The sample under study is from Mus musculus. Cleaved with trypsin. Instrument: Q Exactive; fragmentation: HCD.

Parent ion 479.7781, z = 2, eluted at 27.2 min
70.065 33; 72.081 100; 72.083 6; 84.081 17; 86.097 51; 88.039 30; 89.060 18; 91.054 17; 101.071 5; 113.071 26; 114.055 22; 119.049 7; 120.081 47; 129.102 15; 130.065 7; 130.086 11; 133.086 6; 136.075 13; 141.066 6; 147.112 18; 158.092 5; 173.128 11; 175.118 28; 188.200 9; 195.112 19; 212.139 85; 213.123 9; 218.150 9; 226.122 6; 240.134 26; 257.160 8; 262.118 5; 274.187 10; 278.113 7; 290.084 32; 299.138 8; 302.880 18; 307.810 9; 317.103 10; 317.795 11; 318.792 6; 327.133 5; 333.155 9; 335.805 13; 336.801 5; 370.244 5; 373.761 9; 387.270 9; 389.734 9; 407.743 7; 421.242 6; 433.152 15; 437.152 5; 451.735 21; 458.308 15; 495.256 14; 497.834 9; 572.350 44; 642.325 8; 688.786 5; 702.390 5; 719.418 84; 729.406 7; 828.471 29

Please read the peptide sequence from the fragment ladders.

From precursor m/z 479.7781 and charge 2+, the neutral mass comes to 957.542 Da.

Reading from the C-terminal end, the y series starts at water plus a proton (19.018):
y1 175.118: +156.100 = R
y2 274.187: +99.069 = V
y3 387.270: +113.083 = L/I
y4 458.308: +71.038 = A
y5 572.350: +114.042 = N
y6 719.418: +147.068 = F
Last y -> MH+ (whole peptide): 239.13 = an open gap

The b series goes from the N-terminus, and its starting value is a proton (1.007):
b1 141.066: +140.059 = N with the terminal +26.02
b2 240.134: +99.068 = V

The peptide assignment is (+26)-NVFNALVR, for which the calculated mass is 957.540 Da. The steps do not tell L from I, so the letters chosen there are not shown by the ladders.

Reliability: 0.90
Peaks accounted for:
ion	m/z
y1	175.118
y2	274.187
y3	387.270
y4	458.308
y5	572.350
y6	719.418
b1	141.066
b2	240.134
y1-17	158.092
y2-17	257.160
y3-17	370.244
y6-17	702.390
a1	113.071
a2	212.139
int FN	262.118
int FNA	333.155
imm(V)	72.081
imm(L/I)	86.097
imm(F)	120.081